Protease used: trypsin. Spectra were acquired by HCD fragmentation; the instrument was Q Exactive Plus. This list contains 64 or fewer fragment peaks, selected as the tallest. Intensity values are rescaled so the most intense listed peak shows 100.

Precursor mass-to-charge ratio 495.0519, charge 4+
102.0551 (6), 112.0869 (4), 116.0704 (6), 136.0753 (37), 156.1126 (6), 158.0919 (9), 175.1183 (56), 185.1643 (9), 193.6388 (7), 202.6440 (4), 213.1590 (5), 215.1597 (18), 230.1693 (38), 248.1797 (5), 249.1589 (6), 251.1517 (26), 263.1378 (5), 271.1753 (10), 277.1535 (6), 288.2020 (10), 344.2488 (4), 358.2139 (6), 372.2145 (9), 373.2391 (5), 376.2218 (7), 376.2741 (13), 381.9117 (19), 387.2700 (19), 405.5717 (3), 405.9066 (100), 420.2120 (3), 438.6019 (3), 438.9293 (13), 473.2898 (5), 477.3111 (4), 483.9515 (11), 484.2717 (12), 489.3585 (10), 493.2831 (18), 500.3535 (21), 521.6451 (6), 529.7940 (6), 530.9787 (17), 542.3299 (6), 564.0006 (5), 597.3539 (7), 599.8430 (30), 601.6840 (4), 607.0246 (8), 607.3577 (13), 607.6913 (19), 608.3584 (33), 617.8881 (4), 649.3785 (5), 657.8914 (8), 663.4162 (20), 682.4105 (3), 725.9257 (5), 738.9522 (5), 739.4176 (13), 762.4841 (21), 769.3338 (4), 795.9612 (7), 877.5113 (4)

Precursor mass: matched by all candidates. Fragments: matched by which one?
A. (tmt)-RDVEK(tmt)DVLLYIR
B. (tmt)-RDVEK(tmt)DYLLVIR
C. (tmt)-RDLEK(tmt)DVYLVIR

(C)
Matches (b and y ions) = 6 for A, 12 for B and 22 for C.

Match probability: 0.99
Identified fragments:
m/z 175.12: y1
m/z 288.20: y2
m/z 387.27: y3
m/z 500.35: y4
m/z 663.42: y5
m/z 762.48: y6
m/z 877.51: y7
m/z 617.89: y8^2
m/z 682.41: y9^2
m/z 738.95: y10^2
m/z 193.64: b1^2
m/z 251.15: b2^2
m/z 372.21: b4^2
m/z 608.36: b6^2
m/z 405.91: b6^3
m/z 657.89: b7^2
m/z 438.93: b7^3
m/z 739.42: b8^2
m/z 493.28: b8^3
m/z 795.96: b9^2
m/z 530.98: b9^3
m/z 564.00: b10^3
m/z 158.09: y1-NH3
m/z 271.18: y2-NH3
m/z 484.27: b2-NH3
m/z 597.35: b3-NH3
m/z 542.33: b5-NH3^2
m/z 599.84: b6-NH3^2
m/z 649.38: b7-NH3^2
m/z 185.16: LV-CO internal
m/z 213.16: LV internal
m/z 249.16: YL-CO internal
m/z 263.14: VY internal
m/z 277.15: YL internal
m/z 376.22: VYL internal
m/z 473.29: K(tmt)D internal
m/z 102.06: imm(E)
m/z 112.09: imm(R-NH3)
m/z 136.08: imm(Y)
m/z 230.17: tag ion